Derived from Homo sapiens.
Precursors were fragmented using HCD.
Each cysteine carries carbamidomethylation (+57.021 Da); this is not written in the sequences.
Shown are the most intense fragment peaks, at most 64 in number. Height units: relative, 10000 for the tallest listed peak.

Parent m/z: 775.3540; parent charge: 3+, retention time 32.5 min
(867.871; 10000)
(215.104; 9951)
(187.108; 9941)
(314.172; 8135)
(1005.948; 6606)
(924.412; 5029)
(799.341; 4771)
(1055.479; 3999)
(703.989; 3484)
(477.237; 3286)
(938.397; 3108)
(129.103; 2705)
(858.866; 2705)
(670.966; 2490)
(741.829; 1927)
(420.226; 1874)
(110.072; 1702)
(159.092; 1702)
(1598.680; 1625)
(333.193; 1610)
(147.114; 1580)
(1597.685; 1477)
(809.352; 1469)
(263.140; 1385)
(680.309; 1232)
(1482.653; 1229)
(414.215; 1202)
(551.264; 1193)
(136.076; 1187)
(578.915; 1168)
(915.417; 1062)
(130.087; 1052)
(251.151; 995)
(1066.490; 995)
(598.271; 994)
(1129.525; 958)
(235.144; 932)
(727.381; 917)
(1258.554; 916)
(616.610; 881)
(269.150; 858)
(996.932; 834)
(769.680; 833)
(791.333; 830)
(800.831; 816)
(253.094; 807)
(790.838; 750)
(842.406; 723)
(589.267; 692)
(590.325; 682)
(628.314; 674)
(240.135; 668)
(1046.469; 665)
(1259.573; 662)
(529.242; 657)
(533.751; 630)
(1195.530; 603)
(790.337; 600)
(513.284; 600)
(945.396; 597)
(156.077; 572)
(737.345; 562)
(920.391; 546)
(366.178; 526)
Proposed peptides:
  DVVYIHN[Deamidated]GTEEKEEEMSWK (prob. 99%)
Chemical formula: C101H150N24O37S; Matched intensity: 93%; Cleavages seen: 15 of 18; Protein match: BRISC and BRCA1-A complex member 1 (BABAM1, Q9NWV8); Location: 244-262; Neutral mass: 2323.040 Da; Stretches of unproven order: D1-V2, G8-E10
Interpreted peaks: 110.07 -> Imm-H; 129.10 -> y1-H2O; 130.09 -> y1-NH3; 136.08 -> Imm-Y; 147.11 -> y1; 159.09 -> Imm-W; 187.11 -> a2; 215.10 -> b2; 235.14 -> internal VY-CO; 251.15 -> internal IH; 253.09 -> internal HN[Deamidated]; 263.14 -> internal VY; 314.17 -> b3; 333.19 -> y2; 366.18 -> internal IHN[Deamidated]; 414.22 -> internal YIH; 420.23 -> y3; 477.24 -> b4; 513.28 -> internal VYIH; 529.24 -> internal YIHN[Deamidated]; 533.75 -> y8(2+); 551.26 -> y4; 589.27 -> y9-H2O(2+); 590.33 -> b5; 598.27 -> y9(2+); 670.97 -> y16(3+); 680.31 -> y5; 703.99 -> y17(3+); 727.38 -> b6; 741.83 -> y12(2+); 769.68 -> p-NH3(3+); 790.34 -> y13-H2O(2+); 790.84 -> y13-H2O(2+)+i; 791.33 -> y13-H2O(2+)+2i; 799.34 -> y13(2+); 809.35 -> y6; 842.41 -> b7; 858.87 -> y14-H2O(2+); 867.87 -> y14(2+); 920.39 -> y7-H2O; 924.41 -> y15(2+); 938.40 -> y7; 996.93 -> y16-H2O(2+); 1005.95 -> y16(2+); 1046.47 -> y17-H2O(2+); 1055.48 -> y17(2+); 1066.49 -> y8; 1129.53 -> b10; 1195.53 -> y9; 1258.55 -> b11; 1482.65 -> y12; 1597.69 -> y13; 1598.68 -> y13+i